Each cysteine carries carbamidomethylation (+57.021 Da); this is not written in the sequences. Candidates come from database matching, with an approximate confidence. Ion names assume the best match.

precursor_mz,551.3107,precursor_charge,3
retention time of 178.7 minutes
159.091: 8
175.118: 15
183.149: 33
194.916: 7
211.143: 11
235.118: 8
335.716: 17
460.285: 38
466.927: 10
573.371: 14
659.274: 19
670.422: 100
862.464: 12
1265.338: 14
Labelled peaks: [(175.12, "y1"), (460.29, "y4"), (573.37, "y5"), (670.42, "y6"), (335.72, "y6^2+"), (659.27, "b6"), (183.15, "int. PL-CO"), (211.14, "int. PL"), (159.09, "imm(W)")]
Call: QAWSDAPLLPIATLR
Conf.: 90%
Theoretical neutral mass: 1650.9093 Da; Mass error: +0.6 ppm; Explained intensity: 83%; Bond coverage: 5 of 14; Protein match: AsmA domain-containing protein (PA5146, Q9HU38); Organism: Pseudomonas aeruginosa

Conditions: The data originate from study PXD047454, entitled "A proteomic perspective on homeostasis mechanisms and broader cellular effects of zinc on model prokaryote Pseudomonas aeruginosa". Organism(s): Pseudomonas aeruginosa PAO1. Sample details: material: cells; medium: M9 minimal medium; time: 16 h (mid-log phase). The peptides come from proteins digested with trypsin. Spectra from Q Exactive.